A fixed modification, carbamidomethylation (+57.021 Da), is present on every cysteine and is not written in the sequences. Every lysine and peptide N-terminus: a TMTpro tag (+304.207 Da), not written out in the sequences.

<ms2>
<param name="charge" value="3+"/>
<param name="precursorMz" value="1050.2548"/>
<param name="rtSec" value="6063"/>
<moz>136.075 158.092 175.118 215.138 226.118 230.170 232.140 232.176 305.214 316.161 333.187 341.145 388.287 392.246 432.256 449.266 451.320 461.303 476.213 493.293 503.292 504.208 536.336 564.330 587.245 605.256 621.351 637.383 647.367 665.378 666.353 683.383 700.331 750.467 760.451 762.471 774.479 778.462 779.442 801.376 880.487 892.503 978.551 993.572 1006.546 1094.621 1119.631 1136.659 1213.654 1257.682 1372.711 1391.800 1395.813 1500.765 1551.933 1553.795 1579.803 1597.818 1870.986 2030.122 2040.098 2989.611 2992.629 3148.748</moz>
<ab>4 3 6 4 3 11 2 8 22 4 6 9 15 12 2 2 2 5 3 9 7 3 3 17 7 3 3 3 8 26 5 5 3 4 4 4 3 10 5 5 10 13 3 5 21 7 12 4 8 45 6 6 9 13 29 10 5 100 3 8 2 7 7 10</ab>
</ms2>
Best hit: STATINNIKPGADYTITLYAVTGR 99%
Modified residues: only the fixed ones
Mass error: +0.0 ppm
Explained intensity: 79%
Protein match: Fibronectin (Fn1, P11276)
Organism: Mus musculus
Residues whose order the peaks leave open: G11-A12
Fragment matches: imm. Y (136.075), y1-NH3 (158.092), y1 (175.118), internal TI (215.138), internal PGA (226.118), y2 (232.140), cleaved tag (305.214), y3-NH3 (316.161), y3 (333.187), internal PGAD (341.145), b1 (392.246), y4 (432.256), b2 (493.293), y5 (503.292), internal PGADY (504.208), a3 (536.336), b3 (564.330), internal PGADYT (605.256), a4 (637.383), b4-H2O (647.367), b4 (665.378), y6 (666.353), a5 (750.467), b5-H2O (760.451), internal NNIK (774.479), b5 (778.462), y7 (779.442), y8 (880.487), b6 (892.503), a7 (978.551), y9 (993.572), b7 (1006.546), y10 (1094.621), b8 (1119.631), y11 (1257.682), y12 (1372.711), y14 (1500.765), b9 (1551.933), y15-H2O (1579.803), y15 (1597.818), y16 (2030.122), precursor (3148.748)

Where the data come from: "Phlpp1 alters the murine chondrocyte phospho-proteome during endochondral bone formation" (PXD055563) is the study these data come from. Taxonomy: Mus musculus. Experimental condition: material: chondrocytes; extract: total protein (unenriched); fraction: 03. Proteins were digested with trypsin. The data come from Orbitrap Fusion Lumos.